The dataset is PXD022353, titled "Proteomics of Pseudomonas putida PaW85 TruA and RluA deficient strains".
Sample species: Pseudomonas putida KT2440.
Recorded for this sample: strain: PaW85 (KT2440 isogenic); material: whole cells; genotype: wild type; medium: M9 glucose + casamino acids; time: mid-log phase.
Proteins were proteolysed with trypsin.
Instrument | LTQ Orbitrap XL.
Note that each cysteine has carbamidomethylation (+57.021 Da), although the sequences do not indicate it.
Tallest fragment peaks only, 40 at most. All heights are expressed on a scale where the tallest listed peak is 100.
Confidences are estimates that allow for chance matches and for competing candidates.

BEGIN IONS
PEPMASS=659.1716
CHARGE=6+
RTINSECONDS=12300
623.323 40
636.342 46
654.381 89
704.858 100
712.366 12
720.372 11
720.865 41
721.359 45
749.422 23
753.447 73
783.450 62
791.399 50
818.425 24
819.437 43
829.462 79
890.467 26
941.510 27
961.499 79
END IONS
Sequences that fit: {"TDKPIVVVGSMRPGTAMSADGMLNLYNAVAVASDKQSR": "about even, 60%"}
Neutral mass: 3948.986 Da
Explained peaks:
  704.86 y_13^2+
  654.38 b_6
  961.50 y_9
  753.45 b_7
  791.40 y_7
  623.32 y_12^2+
  890.47 y_8
  818.43 y_15^2+
  720.37 y_6